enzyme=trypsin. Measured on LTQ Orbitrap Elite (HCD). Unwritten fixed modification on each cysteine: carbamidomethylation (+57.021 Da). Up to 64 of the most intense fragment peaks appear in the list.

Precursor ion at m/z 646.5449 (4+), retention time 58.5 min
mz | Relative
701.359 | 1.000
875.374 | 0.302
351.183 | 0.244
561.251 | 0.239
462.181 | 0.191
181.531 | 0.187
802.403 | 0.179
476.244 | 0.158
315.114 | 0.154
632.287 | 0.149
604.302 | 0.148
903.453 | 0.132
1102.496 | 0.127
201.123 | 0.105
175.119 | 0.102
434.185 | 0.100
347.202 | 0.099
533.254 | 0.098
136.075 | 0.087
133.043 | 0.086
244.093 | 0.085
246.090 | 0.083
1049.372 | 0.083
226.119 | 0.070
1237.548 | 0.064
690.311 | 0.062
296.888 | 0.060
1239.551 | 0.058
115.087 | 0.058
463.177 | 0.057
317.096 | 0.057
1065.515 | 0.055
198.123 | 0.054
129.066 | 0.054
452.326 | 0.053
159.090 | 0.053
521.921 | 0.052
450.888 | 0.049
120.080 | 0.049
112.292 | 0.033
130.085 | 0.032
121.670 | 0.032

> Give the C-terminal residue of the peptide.
The residue is arginine (R).

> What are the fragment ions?
175.119 (y1 +R), 347.202 (y3 +AT), 476.244 (y4 +E), 604.302 (y5 +Q), 701.359 (y6 +P), 351.183 (y6(2+)), 802.403 (y7 +T), 903.453 (y8 +T), 1237.548 (y11 +SSC), 315.114 (b3 +PGC), 462.181 (b4 +F), 561.251 (b5 +V), 632.287 (b6 +A), 875.374 (b9 +GAD), 1102.496 (b11 +IN), 434.185 (a4), 533.254 (a5), 129.066 (AG internal), 198.123 (PQ-CO internal), 201.123 (LS internal), 226.119 (PQ internal), 244.093 (GAD internal), 246.090 (NM internal), 120.080 (imm. F), 133.043 (imm. C(cam))

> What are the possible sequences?
PGCFVAGADINMLSSCTTPQEATR
How sure: confident, 99%